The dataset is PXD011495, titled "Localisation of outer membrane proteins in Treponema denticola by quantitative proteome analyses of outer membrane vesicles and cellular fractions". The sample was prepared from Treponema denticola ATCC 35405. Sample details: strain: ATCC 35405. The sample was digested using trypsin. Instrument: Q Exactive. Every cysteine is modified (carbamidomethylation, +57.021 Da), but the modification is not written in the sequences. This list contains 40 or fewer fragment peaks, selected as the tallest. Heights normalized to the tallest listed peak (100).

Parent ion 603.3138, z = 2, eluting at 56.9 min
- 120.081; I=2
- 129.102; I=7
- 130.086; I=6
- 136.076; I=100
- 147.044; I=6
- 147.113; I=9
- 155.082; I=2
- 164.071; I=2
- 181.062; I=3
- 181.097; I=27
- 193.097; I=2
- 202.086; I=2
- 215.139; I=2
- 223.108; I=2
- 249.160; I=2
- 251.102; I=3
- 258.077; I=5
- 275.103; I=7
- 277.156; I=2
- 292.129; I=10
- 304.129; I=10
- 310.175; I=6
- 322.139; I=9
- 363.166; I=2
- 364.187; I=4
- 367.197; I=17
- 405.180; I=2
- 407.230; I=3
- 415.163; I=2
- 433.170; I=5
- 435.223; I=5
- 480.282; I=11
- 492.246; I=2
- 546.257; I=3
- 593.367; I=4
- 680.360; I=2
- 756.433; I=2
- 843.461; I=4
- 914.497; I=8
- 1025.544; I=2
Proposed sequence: YQASYLIGYK
Estimated confidence: near certain
Molecular formula: C58H84N12O16
Precursor error: +0.2 ppm
Bond coverage: 8 of 9
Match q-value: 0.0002
From protein: Protochlamydia outer membrane protein domain-containing protein (TDE_0981, Q73P18)
Location: 208-217
Order taken from the database: Y1-Q2
Fragment matches:
y1: 147.113
y2: 310.175
y3: 367.197
y4: 480.282
y5: 593.367
y6: 756.433
y7: 843.461
y8: 914.497
b2: 292.129
b3: 363.166
y1-H2O: 129.102
y1-NH3: 130.086
b2-NH3: 275.103
b4-NH3: 433.170
int SY-CO: 223.108
int YL-CO: 249.160
int SY: 251.102
int YL: 277.156
int ASY-H2O: 304.129
int ASY: 322.139
int SYL: 364.187
int ASYL: 435.223
imm Y: 136.076